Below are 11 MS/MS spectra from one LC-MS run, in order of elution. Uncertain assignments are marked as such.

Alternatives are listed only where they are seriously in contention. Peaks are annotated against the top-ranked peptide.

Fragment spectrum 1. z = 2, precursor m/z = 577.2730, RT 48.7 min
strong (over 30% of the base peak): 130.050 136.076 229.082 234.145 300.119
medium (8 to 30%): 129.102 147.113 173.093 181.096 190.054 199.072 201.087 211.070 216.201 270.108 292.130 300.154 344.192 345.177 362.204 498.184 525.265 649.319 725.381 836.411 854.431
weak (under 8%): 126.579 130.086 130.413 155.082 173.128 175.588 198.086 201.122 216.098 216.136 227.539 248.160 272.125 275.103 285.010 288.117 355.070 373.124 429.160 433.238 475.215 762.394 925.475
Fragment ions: y1-18 (129.102), y1-17 (130.086), immonium Y (136.076), y1 (147.113), internal SL-28 (173.128), internal QS-18 (198.086), a2 (201.087), internal SL (201.122), b2-18 (211.070), internal QS (216.098), y2-18 (216.136), b2 (229.082), y2 (234.145), internal AES-18 (270.108), a3 (272.125), internal AES (288.117), internal YQ (292.130), b3 (300.119), y3-18 (344.192), y3-17 (345.177), y3 (362.204), b4 (429.160), b5-18 (498.184), y4 (525.265), y6 (725.381), y7-18 (836.411), y7 (854.431), y8 (925.475)
ID: [+27.9949]-AEAESLYQSK, fairly confident
Chemical formula: C49H76N12O20
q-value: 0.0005
Residues whose order the peaks leave open: A1-E2, S5-L6

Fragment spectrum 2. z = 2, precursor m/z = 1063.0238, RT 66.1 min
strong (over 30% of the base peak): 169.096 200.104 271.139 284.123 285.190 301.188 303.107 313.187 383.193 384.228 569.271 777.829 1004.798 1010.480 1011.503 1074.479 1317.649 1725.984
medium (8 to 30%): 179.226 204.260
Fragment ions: b3 (200.104), internal PAD (284.123), y3 (301.188), b4 (313.187), internal PADV (383.193), b5 (384.228), internal PADVW (569.271), y11 (1074.479)
ID: AGAIAPADVWVPAGNTGM[+15.9949]EPGK, tentative

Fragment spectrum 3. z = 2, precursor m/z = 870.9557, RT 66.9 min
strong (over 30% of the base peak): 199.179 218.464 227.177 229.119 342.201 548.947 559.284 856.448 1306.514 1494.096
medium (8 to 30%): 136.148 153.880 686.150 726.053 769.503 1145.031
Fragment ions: a2 (199.179), b2 (227.177), internal LD (229.119), b3 (342.201), y5 (559.284), y8 (856.448)
ID: LLDLVDDTPVTPGETR, fairly confident
Chemical formula: C75H125N19O28
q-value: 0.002
Residues whose order the peaks leave open: L4-T8, P9-T11, P12-R16

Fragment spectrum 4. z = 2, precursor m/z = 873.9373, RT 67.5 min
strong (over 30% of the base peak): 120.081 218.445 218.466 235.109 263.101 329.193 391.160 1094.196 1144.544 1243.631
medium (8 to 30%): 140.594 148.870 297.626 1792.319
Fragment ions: immonium F (120.081), a2 (235.109), b2 (263.101), y3 (329.193), b3 (391.160), y11 (1144.544), y12 (1243.631)
ID: DFQIVGDDLTVTNPGR, fairly confident
Chemical formula: C75H119N21O27
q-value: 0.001
Residues whose order the peaks leave open: D1-F2, G6-N13, P14-R16

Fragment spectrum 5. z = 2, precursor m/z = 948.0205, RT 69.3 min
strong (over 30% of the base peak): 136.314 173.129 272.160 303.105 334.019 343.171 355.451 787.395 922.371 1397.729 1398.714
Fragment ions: a2 (173.129), b3 (272.160), y7 (787.395), y15 (1397.729)
ID: TVAIIGSGPAGLAAADQLNR, tentative

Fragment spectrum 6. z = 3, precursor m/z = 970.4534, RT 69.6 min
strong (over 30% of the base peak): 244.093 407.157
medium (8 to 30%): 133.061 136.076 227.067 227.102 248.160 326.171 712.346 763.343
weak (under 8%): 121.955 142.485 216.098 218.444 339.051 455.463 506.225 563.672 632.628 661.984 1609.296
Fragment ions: immonium Y (136.076), a2 (216.098), b2-17 (227.067), internal PE (227.102), b2 (244.093), y2 (248.160), internal VPE (326.171), b3 (407.157), b4 (506.225), y7 (763.343)
ID: DQYVPEVSALDVSQTESGQLDVDADTK, tentative

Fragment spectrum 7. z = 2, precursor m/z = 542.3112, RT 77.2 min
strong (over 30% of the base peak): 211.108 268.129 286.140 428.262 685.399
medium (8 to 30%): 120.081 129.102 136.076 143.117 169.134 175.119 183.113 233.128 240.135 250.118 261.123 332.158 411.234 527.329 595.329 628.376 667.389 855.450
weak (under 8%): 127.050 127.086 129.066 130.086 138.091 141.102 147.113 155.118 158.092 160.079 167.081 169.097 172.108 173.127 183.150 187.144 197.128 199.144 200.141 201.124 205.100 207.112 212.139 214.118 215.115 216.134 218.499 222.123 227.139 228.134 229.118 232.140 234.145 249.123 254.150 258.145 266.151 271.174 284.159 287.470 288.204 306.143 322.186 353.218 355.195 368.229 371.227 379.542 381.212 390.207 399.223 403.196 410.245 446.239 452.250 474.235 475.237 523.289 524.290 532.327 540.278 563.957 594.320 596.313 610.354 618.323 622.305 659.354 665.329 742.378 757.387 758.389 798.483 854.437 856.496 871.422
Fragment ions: y1-17 (158.092), internal VP-28 (169.134), y1 (175.119), internal VP (197.128), a2 (201.124), b2-18 (211.108), y2-17 (215.115), internal GIG (228.134), b2 (229.118), y2 (232.140), internal PVG (254.150), a3 (258.145), b3-18 (268.129), b3 (286.140), internal VPVG (353.218), internal GTVP (355.195), a4 (371.227), b4-18 (381.212), b4 (399.223), y4-17 (411.234), y4 (428.262), y5 (527.329), y6 (628.376), y7-18 (667.389), y7 (685.399), y8 (798.483)
ID: [+27.9949]-ISGIGTVPVGR, fairly confident
Chemical formula: C47H82N14O15
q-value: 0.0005
Residues whose order the peaks leave open: I1-S2, P8-V9

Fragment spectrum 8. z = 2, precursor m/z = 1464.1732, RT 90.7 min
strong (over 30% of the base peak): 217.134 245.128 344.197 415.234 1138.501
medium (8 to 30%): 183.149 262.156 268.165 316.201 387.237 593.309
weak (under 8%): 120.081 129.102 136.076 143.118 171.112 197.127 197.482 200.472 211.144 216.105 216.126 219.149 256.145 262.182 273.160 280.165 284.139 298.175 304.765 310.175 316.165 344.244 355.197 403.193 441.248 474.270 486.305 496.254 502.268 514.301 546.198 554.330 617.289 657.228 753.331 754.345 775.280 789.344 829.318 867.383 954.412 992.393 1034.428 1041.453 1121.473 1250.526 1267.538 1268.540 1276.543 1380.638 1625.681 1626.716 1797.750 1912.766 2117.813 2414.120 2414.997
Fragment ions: immonium F (120.081), y1-18 (129.102), immonium Y (136.076), a2 (143.118), b2 (171.112), b3 (268.165), internal PIS-18 (280.165), internal PIS (298.175), y2 (310.175), internal VPF (344.197), internal PISG (355.197), a4 (387.237), b4 (415.234), internal PFVP (441.248), a5 (486.305), y3 (496.254), internal PISGF (502.268), b5 (514.301), internal PSSNC[+57.0215] (546.198), internal PFVPI (554.330), y4 (593.309), internal PISGFN[+0.9840] (617.289), y5 (753.331), y6 (867.383), y7 (954.412), y8 (1041.453), y9-17 (1121.473), y9 (1138.501), y10-17 (1250.526), y10 (1267.538), y10 13C (1268.540), y11 (1380.638), y15 (1797.750), y16 (1912.766)
ID: AVPFVPISGFN[+0.9840]GDNMLEPSSNC[+57.0215]PWYK, fairly confident
Chemical formula: C133H191N31O40S2
Residues whose order the peaks leave open: A1-V2, P6-F10, G12-M15, Y25-K26

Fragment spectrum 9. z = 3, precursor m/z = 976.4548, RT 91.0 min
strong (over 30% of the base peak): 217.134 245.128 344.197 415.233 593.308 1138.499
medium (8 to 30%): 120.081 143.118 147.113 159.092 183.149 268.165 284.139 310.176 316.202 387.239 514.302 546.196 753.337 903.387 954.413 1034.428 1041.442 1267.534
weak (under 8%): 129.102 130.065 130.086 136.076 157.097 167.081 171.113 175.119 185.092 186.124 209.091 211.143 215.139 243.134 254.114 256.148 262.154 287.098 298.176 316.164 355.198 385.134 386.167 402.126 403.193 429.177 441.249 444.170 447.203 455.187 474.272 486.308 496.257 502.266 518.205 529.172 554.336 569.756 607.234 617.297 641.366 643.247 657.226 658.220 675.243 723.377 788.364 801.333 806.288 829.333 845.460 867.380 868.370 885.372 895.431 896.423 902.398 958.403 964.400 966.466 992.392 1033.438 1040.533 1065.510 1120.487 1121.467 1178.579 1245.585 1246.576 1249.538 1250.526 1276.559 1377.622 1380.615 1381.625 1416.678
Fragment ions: immonium F (120.081), y1-18 (129.102), y1-17 (130.086), immonium Y (136.076), a2 (143.118), y1 (147.113), immonium W (159.092), b2 (171.113), b3 (268.165), internal GDN (287.098), internal PIS (298.176), y2 (310.176), internal VPF (344.197), internal PISG (355.198), internal PSSN (386.167), a4 (387.239), internal N[+0.9840]GDN (402.126), b4 (415.233), internal PFVP (441.249), internal C[+57.0215]PW (444.170), internal PWY (447.203), a5 (486.308), y3 (496.257), internal PISGF (502.266), b5 (514.302), internal PSSNC[+57.0215] (546.196), internal PFVPI (554.336), y9^2+ (569.756), y4 (593.308), internal C[+57.0215]PWY (607.234), internal PISGFN[+0.9840] (617.297), internal PFVPIS (641.366), internal PSSNC[+57.0215]P (643.247), y5 (753.337), y6 (867.380), y7 (954.413), y8 (1041.442), y9-18 (1120.487), y9-17 (1121.467), y9 (1138.499), y10-18 (1249.538), y10-17 (1250.526), y10 (1267.534), y11 (1380.615), y11 13C (1381.625), b14 (1416.678)
ID: AVPFVPISGFN[+0.9840]GDNMLEPSSNC[+57.0215]PWYK, leaning; AVPFVPISGFNGDN[+0.9840]MLEPSSNC[+57.0215]PWYK, doubtful; AVPFVPISGFNGDNMLEPSSNC[+57.0215]PWYK isolated at M+1, doubtful

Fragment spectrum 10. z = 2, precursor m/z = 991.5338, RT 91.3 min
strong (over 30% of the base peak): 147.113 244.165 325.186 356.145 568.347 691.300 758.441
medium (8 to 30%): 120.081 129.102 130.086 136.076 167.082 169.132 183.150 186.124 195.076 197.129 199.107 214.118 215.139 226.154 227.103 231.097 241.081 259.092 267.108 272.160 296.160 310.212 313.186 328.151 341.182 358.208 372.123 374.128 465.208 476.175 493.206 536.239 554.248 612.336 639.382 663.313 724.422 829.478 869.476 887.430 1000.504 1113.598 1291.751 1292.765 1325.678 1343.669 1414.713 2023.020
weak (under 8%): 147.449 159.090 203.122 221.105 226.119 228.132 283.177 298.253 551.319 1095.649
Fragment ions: y1-18 (129.102), y1-17 (130.086), y1 (147.113), internal PV-28 (169.132), internal PV (197.129), b2 (199.107), internal LT (215.139), y2-18 (226.154), internal PE (227.103), internal IN (228.132), internal TE (231.097), internal EE-18 (241.081), y2 (244.165), internal EE (259.092), internal EH (267.108), b3 (296.160), internal PVL (310.212), internal PIN (325.186), y3-17 (341.182), internal PEE (356.145), y3 (358.208), internal PEEH (493.206), b5-18 (536.239), y5-17 (551.319), b5 (554.248), y5 (568.347), y6 (639.382), a6 (663.313), b6 (691.300), y8 (869.476), b8 (887.430), b9 (1000.504), y10 (1095.649), b10 (1113.598), y12 (1291.751), y12 13C (1292.765), b12-18 (1325.678), b12 (1343.669), b13 (1414.713)
ID: [+27.9949]-VAPEEHPVLLTEAPINPK, fairly confident
Chemical formula: C90H144N22O28
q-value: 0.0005
Residues whose order the peaks leave open: V1-A2, P7-V8, T11-E12, P14-I15

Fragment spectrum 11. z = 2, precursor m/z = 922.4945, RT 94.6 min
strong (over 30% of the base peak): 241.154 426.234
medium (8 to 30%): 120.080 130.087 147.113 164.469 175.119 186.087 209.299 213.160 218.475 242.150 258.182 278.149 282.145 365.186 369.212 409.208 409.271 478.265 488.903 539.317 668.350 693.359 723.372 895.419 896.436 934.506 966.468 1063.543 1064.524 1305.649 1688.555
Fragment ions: y1-17 (130.087), y1 (147.113), internal QG (186.087), a2 (213.160), b2 (241.154), internal LQ (242.150), y2 (278.149), y3 (365.186), b3 (369.212), b4-17 (409.208), b4 (426.234), y4 (478.265), b5 (539.317), b6 (668.350), y6 (693.359), y8 (934.506), y9 (1063.543), y11 (1305.649)
ID: [+27.9949]-VLQGLEIELQSQLSMK, fairly confident
Chemical formula: C80H138N20O27S
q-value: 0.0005
Residues whose order the peaks leave open: V1-L2, L9-Q10, S11-Q12

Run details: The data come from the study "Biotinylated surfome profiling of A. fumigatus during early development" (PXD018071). Biological source: Aspergillus fumigatus CEA10. Conditions of this sample: strain: CEA10; extract: SDS buffer extract. The peptides come from proteins digested with trypsin. MS instrument: Q Exactive HF.